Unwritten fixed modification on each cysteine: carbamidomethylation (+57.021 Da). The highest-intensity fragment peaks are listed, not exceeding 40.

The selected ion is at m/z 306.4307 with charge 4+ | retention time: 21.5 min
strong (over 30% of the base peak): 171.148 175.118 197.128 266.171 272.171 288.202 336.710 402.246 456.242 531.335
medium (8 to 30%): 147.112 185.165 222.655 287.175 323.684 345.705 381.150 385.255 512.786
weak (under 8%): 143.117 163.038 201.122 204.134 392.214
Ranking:
- VVLGAHN[Deamidated]LSRR [99%]
Modifications: deamidation on N7
Error: -0.4 ppm
Cleavages seen: 6 of 10
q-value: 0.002
Source protein: Neutrophil elastase (ELANE, P08246)
Assignments: 171.148 [a2], 175.118 [y1], 201.122 [int. LS], 266.171 [y4^2+], 323.684 [y5^2+], 381.150 [int. GAHN[Deamidated]], 392.214 [y6^2+], 456.242 [y8^2+], 512.786 [y9^2+], 531.335 [y4]

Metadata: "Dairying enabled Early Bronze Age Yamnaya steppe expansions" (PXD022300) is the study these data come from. In terms of species, the sample is from Homo sapiens. Recorded for this sample: material: dental calculus (ancient). Proteolysis: trypsin. Acquisition instrument: Q Exactive HF.